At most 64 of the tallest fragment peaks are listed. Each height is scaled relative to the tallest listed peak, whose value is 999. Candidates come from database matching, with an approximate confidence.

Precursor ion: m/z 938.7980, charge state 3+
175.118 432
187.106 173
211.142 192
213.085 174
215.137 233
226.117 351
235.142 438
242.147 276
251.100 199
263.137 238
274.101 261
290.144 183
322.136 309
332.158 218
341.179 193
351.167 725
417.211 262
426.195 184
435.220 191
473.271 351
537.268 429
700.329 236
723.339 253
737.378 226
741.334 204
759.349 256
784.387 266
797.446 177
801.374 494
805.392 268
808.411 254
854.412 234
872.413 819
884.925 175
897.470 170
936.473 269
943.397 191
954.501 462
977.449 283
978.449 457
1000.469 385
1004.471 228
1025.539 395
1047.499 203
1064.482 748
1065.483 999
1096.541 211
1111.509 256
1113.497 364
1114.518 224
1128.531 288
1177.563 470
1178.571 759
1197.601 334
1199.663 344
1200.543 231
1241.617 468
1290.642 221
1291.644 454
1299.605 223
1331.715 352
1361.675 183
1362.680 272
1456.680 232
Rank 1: ESGLGESVISDGLETVLQQATYSVGM[Oxidation]K
Estimated confidence: fairly high
Chemical formula: C119H196N30O46S
Mass error: +2.9 ppm
Explained intensity: 37%
Backbone bonds with an ion: 10 of 26
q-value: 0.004
Peak labels: y3 351.167 | y5 537.268 | y6 700.329 | y7 801.374 | y8 872.413 | y9 1000.469 | y10 1128.531 | y11 1241.617 | b3 274.101 | b8 759.349 | y5-CH4SO 473.271 | y7-CH4SO 737.378 | y8-CH4SO 808.411 | y9-CH4SO 936.473 | y10-NH3 1111.509 | y22-NH3++ 1177.563 | y25-H2O++ 1290.642 | b5-H2O 426.195 | b8-H2O 741.334 | b9-H2O 854.412 | b12-H2O 1113.497 | b15-H2O 1456.680

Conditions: Proteins were cut into peptides with trypsin. Recorded on Q Exactive.